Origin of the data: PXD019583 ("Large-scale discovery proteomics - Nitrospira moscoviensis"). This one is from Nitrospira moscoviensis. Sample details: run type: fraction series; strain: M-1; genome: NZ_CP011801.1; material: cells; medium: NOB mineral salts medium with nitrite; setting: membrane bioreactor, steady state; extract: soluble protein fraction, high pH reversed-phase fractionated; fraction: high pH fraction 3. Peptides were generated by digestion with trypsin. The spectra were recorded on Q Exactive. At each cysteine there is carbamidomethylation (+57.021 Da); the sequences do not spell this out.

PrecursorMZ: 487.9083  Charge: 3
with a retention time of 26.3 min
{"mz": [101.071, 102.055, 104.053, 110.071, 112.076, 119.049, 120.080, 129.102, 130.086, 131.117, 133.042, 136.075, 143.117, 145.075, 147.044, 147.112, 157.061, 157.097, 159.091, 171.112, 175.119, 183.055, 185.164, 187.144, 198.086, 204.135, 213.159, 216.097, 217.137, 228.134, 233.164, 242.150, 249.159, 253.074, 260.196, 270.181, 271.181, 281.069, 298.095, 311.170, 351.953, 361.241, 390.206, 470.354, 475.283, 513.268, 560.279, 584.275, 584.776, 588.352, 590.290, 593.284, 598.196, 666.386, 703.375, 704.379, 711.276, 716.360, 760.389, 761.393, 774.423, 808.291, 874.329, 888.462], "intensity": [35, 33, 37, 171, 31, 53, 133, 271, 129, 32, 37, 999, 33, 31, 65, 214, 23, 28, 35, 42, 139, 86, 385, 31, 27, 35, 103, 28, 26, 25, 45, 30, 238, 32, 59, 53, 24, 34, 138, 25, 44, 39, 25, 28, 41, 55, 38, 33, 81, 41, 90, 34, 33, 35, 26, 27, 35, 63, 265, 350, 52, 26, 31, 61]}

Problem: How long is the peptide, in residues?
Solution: Peptide length = 12 residues.

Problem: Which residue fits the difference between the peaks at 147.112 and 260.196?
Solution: Gap of 113.084 observed, consistent with residue mass 113.084 for leucine or isoleucine (L/I).

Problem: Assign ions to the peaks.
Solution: imm(Y) 136.08; y1-H2O 129.10; a2 249.16; y1 147.11; imm(H) 110.07; y1-NH3 130.09; y10-NH3^2 584.78; y8 888.46; y2 260.20; y9^2 513.27; y7 774.42; y4 475.28; y3 361.24; imm(C(cam)) 133.04; y10^2 593.28; imm(E) 102.06; y10-H2O^2 584.28; b7 874.33

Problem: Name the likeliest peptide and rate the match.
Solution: {"YICHNGEINTLK": "99%"}

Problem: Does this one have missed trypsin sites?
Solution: Count: 0.